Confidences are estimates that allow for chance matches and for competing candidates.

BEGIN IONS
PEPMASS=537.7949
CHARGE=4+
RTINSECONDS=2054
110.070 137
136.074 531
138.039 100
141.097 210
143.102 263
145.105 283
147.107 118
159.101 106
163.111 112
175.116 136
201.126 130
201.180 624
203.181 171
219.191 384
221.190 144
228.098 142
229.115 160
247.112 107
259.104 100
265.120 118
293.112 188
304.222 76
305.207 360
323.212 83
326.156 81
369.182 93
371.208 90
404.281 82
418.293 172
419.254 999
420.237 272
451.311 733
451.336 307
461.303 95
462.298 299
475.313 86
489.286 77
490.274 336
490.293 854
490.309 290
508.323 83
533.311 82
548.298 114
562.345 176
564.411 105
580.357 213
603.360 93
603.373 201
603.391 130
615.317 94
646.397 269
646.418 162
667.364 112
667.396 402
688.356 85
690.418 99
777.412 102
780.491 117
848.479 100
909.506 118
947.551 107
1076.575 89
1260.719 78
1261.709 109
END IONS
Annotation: 451.311 y1 +K(itraq8), 580.357 y2 +E, 667.396 y3 +S, 780.491 y4 +L, 909.506 y5 +E, 419.254 b1 +(itraq8)-N, 490.293 b2 +A, 603.373 b3 +I, 690.418 b4 +S, 848.479 b6 +SA, 947.551 b7 +V, 1076.575 b8 +E, 562.345 y2-H2O, 462.298 a2, 136.074 immonium Y
Leading candidate: (itraq8)-NAISSAVEYELSEK(itraq8)
Est. probability: 0.99
Other contenders: n/a
Modified residues: an iTRAQ 8-plex tag on the N-terminus and an iTRAQ 8-plex tag on K14 | Chemical formula: C80[13C]14H154N22[15N]2O32 | Mass error: -3.1 ppm | Backbone bonds with an ion: 12 of 13 | Species: Arachis hypogaea

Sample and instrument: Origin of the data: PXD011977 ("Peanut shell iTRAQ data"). Sample origin: Arachis hypogaea. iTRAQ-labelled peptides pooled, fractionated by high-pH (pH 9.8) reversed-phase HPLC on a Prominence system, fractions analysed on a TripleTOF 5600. Conditions of this sample: run type: fraction series; material: shell; extract: high-pH reversed-phase peptide fraction; itraq channels: mixed treatment conditions. Protease for the digest: trypsin. Run on TripleTOF 5600.